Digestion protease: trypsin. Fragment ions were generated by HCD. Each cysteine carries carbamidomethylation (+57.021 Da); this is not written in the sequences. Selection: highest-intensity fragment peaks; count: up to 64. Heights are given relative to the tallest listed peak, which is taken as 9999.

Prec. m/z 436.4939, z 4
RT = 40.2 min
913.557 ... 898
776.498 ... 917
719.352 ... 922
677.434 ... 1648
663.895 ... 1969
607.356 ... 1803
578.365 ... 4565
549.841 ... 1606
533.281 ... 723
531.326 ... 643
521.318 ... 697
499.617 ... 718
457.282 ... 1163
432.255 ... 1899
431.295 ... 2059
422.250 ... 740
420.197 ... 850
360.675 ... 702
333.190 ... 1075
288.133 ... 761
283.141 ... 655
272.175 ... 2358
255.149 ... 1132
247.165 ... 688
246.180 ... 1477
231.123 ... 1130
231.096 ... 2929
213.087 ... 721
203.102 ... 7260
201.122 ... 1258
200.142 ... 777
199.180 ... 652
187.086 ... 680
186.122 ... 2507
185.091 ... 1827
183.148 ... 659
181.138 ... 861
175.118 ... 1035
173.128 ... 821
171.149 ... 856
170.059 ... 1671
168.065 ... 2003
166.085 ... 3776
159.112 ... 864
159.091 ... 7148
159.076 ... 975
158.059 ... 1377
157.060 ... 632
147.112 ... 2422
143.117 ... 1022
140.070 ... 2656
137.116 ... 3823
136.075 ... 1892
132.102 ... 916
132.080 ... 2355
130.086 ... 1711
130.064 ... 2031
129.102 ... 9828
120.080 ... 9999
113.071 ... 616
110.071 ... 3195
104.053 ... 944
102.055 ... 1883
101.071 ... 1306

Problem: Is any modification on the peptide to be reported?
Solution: No reportable modification.

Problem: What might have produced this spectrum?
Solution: TEWLDGKHVVFGKVK, probability 99%

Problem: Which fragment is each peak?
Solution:
y1+ 147.112
y2+ 246.180
y4+ 431.295
y5+ 578.365
y6+ 677.434
y7+ 776.498
y8+ 913.557
y8++ 457.282
y10++ 549.841
y11++ 607.356
y12++ 663.895
b2+ 231.096
y1-H2O+ 129.102
y1-NH3+ 130.086
b2-H2O+ 213.087
a2+ 203.102
GK internal 186.122
FGK internal 333.190
GKHV internal 422.250
imm. E 102.055
imm. H 110.071
imm. F 120.080
imm. W 159.091

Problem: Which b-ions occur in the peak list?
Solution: b2.

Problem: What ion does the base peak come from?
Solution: Peak at m/z 120.080, assigned imm. F: the immonium ion of phenylalanine.

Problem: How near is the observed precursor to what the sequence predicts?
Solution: Theory gives m/z 436.4952; the error is then -2.9 ppm.

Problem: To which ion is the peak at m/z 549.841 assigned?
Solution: The signal at m/z 549.841 is annotated y10++: the last 10 residues (GKHVVFGKVK), charge 2+.